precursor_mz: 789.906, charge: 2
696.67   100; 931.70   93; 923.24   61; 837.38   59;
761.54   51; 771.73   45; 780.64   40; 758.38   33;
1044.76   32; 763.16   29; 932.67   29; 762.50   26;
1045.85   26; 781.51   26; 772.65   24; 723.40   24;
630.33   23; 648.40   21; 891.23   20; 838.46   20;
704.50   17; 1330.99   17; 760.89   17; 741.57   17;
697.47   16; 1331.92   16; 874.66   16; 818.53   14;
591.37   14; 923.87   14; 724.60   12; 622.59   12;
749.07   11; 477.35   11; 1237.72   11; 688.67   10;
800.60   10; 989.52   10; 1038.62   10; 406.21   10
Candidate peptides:
* TM[Oxidation]GTQIGIGIEDTVK 99%
Molecular formula: C66H115N17O25S
Monoisotopic mass: 1577.7971 Da
Intensity explained: 43%
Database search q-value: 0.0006
Stretches of unproven order: T1-M2, G3-Q5, E11-K15
Ion assignments:
696.67   100 [unknown]; 931.70   93 [y9]; 923.24   61 [unknown]; 837.38   59 [unknown];
761.54   51 [y7]; 771.73   45 [unknown]; 780.64   40 [prec-18^2+]; 758.38   33 [unknown];
1044.76   32 [y10]; 763.16   29 [unknown]; 932.67   29 [y9 13C]; 762.50   26 [y7 13C];
1045.85   26 [y10 13C]; 781.51   26 [unknown]; 772.65   24 [unknown]; 723.40   24 [unknown];
630.33   23 [b6-18]; 648.40   21 [b6]; 891.23   20 [unknown]; 838.46   20 [unknown];
704.50   17 [y6]; 1330.99   17 [y13]; 760.89   17 [unknown]; 741.57   17 [unknown];
697.47   16 [unknown]; 1331.92   16 [y13 13C]; 874.66   16 [y8]; 818.53   14 [b8];
591.37   14 [y5]; 923.87   14 [unknown]; 724.60   12 [unknown]; 622.59   12 [unknown];
749.07   11 [unknown]; 477.35   11 [unknown]; 1237.72   11 [unknown]; 688.67   10 [unknown];
800.60   10 [b8-18]; 989.52   10 [unknown]; 1038.62   10 [unknown]; 406.21   10 [unknown]

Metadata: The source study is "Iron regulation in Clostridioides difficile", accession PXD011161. Biological source: Clostridioides difficile 050-P50-2011. The sample: material: cells (cytoplasmic proteome); genotype: wild type; treatment: high iron; dose: 15 µM iron; time: exponential growth phase; medium: Clostridium difficile minimal medium (CDMM). The proteins underwent trypsin digestion. The instrument was LTQ Orbitrap Elite, and the fragmentation method was CID. Expect fragment mass errors of up to 0.5 m/z.